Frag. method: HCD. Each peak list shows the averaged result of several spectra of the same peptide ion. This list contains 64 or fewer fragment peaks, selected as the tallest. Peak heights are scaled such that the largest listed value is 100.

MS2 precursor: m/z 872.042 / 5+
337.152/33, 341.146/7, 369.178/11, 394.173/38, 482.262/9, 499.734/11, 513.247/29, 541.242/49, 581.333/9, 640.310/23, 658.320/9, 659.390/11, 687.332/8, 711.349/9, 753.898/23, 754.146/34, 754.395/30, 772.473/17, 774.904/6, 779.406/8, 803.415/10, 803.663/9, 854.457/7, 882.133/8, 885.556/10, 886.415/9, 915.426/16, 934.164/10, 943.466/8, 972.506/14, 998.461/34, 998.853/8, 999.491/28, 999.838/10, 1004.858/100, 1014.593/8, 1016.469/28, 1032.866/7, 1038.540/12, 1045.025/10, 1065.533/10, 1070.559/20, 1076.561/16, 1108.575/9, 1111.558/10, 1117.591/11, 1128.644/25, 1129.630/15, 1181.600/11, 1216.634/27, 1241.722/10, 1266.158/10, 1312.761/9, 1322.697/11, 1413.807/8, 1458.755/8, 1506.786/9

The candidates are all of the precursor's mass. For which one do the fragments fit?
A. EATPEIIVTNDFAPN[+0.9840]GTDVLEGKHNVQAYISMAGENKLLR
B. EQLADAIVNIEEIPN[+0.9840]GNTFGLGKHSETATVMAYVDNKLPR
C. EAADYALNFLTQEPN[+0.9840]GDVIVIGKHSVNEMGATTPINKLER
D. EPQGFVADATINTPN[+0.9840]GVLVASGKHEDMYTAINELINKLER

Choice D (EPQGFVADATINTPN[+0.9840]GVLVASGKHEDMYTAINELINKLER).

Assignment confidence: 95%
Assigned peaks:
- b3-H2O, 337.152
- internal PN[+0.9840]GV, 369.178
- b4-H2O, 394.173
- internal PN[+0.9840]GVL, 482.262
- b5-H2O, 541.242
- internal PN[+0.9840]GVLV, 581.333
- b6-H2O, 640.310
- b6, 658.320
- y5, 659.390
- b7-H2O, 711.349
- y6, 772.473
- y14²⁺, 854.457
- y23³⁺, 882.133
- y7, 885.556
- b9, 915.426
- y25³⁺, 934.164
- y26³⁺, 972.506
- b10-H2O, 998.461
- y27³⁺, 1004.858
- y8, 1014.593
- b10, 1016.469
- y28³⁺, 1038.540
- y17²⁺, 1045.025
- y29³⁺, 1076.561
- b11-H2O, 1111.558
- y9, 1128.644
- y9 isotope, 1129.630
- y21²⁺, 1216.634
- y10, 1241.722
- y22²⁺, 1266.158
- y11, 1312.761
- y23²⁺, 1322.697
- y12, 1413.807
- y27²⁺, 1506.786